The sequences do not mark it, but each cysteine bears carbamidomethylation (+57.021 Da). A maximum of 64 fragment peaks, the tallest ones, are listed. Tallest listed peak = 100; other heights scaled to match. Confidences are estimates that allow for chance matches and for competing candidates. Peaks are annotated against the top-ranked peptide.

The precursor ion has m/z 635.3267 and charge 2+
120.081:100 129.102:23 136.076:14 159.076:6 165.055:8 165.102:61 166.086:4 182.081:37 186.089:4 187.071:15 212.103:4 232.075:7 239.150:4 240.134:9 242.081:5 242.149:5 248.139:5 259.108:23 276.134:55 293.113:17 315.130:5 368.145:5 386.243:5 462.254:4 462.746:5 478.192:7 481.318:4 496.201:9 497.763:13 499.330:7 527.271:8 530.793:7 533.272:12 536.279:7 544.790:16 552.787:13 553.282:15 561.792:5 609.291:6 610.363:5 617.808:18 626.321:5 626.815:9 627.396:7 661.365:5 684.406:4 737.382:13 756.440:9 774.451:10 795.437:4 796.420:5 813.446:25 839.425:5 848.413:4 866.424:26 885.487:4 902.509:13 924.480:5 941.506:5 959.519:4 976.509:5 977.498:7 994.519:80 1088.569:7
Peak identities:
* 182.08 = y1
* 368.15 = y3
* 496.20 = y4
* 609.29 = y5
* 737.38 = y6
* 866.42 = y7
* 994.52 = y8
* 497.76 = y8^2
* 561.79 = y9^2
* 276.13 = b2
* 533.27 = b4
* 661.37 = b5
* 774.45 = b6
* 902.51 = b7
* 1088.57 = b9
* 544.79 = b9^2
* 293.11 = y2-H2O
* 478.19 = y4-H2O
* 848.41 = y7-H2O
* 976.51 = y8-H2O
* 977.50 = y8-NH3
* 552.79 = y9-H2O^2
* 553.28 = y9-NH3^2
* 259.11 = b2-NH3
* 756.44 = b6-H2O
* 885.49 = b7-NH3
* 536.28 = b9-NH3^2
* 248.14 = a2
* 626.32 = parent-H2O^2
* 626.82 = parent-NH3^2
* 159.08 = internal GE-CO
* 187.07 = internal GE
* 242.15 = internal IQ
* 315.13 = internal QGE
* 120.08 = imm(F)
* 136.08 = imm(Y)
Best hit: FQKEKIQGEY (confidence 0.99)
Mods: none | Backbone bonds with an ion: 8 of 9 | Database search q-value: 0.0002 | Taxon: Homo sapiens

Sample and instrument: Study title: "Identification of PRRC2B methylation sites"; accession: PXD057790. organism=Homo sapiens. Conditions of this sample: strain: HEK 293T; extract: chymotrypsin digest. Peptides were generated by digestion with chymotrypsin. Run on Q Exactive, fragmented with HCD.